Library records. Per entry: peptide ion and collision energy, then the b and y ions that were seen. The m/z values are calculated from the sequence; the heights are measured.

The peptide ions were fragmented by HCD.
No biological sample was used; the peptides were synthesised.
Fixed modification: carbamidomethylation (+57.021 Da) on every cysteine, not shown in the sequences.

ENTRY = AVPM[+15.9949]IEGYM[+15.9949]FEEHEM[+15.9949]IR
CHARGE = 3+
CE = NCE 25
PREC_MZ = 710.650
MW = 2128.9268
      mass  Abundance        ion
--------------------------------
   171.113       17.9         b2
   175.119        3.2         y1
   415.695        6.0      y6 2+
   435.238        1.9         y3
   564.281        7.0         y4
   627.268        2.0      y9 2+
   737.310       24.1     y11 2+
   801.832       33.7     y12 2+
   830.383        7.1         y6
   858.374       62.1     y13 2+
   931.892       21.1     y14 2+
   959.425        2.2         y7
   980.418      100.0     y15 2+
  1106.494        2.6         y8

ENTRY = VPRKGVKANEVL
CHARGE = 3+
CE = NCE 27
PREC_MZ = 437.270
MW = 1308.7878
      mass  Abundance        ion
--------------------------------
   132.102       24.4         y1
   231.170        2.1         y2
   241.166        0.2      b4 2+
   269.677        0.3      b5 2+
   353.230        0.8         b3
   383.258        0.9      b7 2+
   418.777        0.8      b8 2+
   475.798        3.6      b9 2+
   481.325        0.8         b4
   538.346        0.6         b5
   540.320      100.0     b10 2+
   589.854       80.1     b11 2+
   605.867        6.4     y11 2+
   637.414        1.9         b6
   673.388        2.7         y6
   765.509        1.5         b7
   836.547        0.9         b8
   950.589        0.3         b9
  1079.632        0.5        b10

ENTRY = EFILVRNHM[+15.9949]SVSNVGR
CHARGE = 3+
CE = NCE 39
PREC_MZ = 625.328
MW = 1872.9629
      mass  Abundance        ion
--------------------------------
   175.119       66.2         y1
   232.140       18.4         y2
   277.118       80.0         b2
   331.209       13.4         y3
   390.202       13.1         b3
   445.252       18.4         y4
   501.743        2.5      y9 2+
   503.286        3.0         b4
   505.283        5.1      b8 2+
   532.284       71.5         y5
   578.800       41.5      b9 2+
   631.352       44.8         y6
   636.815       22.6     y11 2+
   686.349       25.2     y12 2+
   718.384      100.0         y7
   742.891       29.0     y13 2+
   799.433       16.8     y14 2+
   865.420        6.9         y8
   872.499       13.2         b7
  1002.479        3.5         y9
  1009.558        5.4         b8

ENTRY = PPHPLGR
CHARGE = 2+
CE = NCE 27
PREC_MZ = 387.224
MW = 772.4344
      mass  Abundance        ion
--------------------------------
   175.119        3.9         y1
   195.113        9.9         b2
   221.642        8.2      y4 2+
   290.172       78.4      y5 2+
   332.172        2.7         b3
   338.698       51.0      y6 2+
   345.224        3.1         y3
   442.277      100.0         y4
   579.336       24.4         y5
   676.389       25.3         y6

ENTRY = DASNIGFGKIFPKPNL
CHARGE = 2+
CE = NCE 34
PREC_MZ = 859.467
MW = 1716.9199
      mass  Abundance        ion
--------------------------------
   132.102       16.6         y1
   187.071       24.1         b2
   246.145       20.8         y2
   274.103        7.0         b3
   343.198      100.0         y3
   388.146       16.4         b4
   471.293       10.0         y4
   501.230       10.4         b5
   568.345       34.8         y5
   665.898        6.8     y12 2+
   715.414       22.2         y6
  1003.521       13.3        b10
  1013.614        7.2         y9
  1160.683        9.8        y10
  1217.704       19.7        y11

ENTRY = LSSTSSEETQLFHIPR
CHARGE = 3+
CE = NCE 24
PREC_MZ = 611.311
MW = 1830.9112
      mass  Abundance        ion
--------------------------------
   175.119        0.5         y1
   201.123       26.7         b2
   261.661        0.7      y4 2+
   272.172       10.2         y2
   288.155        1.0         b3
   335.195        0.4      y5 2+
   385.256        4.3         y3
   389.203        1.6         b4
   391.737        0.8      y6 2+
   455.767        0.9      y7 2+
   476.235        0.9         b5
   506.290        2.4      y8 2+
   522.315        6.0         y4
   570.812        3.8      y9 2+
   635.333        6.2     y10 2+
   669.383        5.4         y5
   678.849       24.0     y11 2+
   722.365       43.2     y12 2+
   724.339        0.2     b13 2+
   772.889       23.9     y13 2+
   780.881        0.5     b14 2+
   782.467        2.9         y6
   816.405      100.0     y14 2+
   859.921       59.4     y15 2+
   910.526        1.1         y7
  1011.573        1.8         y8
  1050.459        0.4        b10
  1140.616        1.1         y9
  1269.659        0.3        y10
  1356.691        0.2        y11
  1443.723        0.4        y12
  1447.670        1.0        b13

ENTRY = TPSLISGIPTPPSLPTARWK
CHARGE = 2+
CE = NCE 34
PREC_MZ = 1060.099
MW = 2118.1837
      mass  Abundance        ion
--------------------------------
   199.108        9.0         b2
   286.140        8.4         b3
   399.224       17.6         b4
   489.293        1.3         y3
   512.308        8.5         b5
   576.830        9.7     y10 2+
   599.340        2.4         b6
   656.361       12.5         b7
   675.880        1.4     y12 2+
   758.431       10.8         y6
   769.445        7.1         b8
   871.515        2.7         y7
  1055.600        4.1         y9
  1152.652       24.3        y10
  1253.700        3.0        y11
  1350.753      100.0        y12
  1463.837        3.0        y13
  1520.858        8.3        y14
  1607.890       15.3        y15
  1720.974        3.5        y16
  1921.091        1.2        y18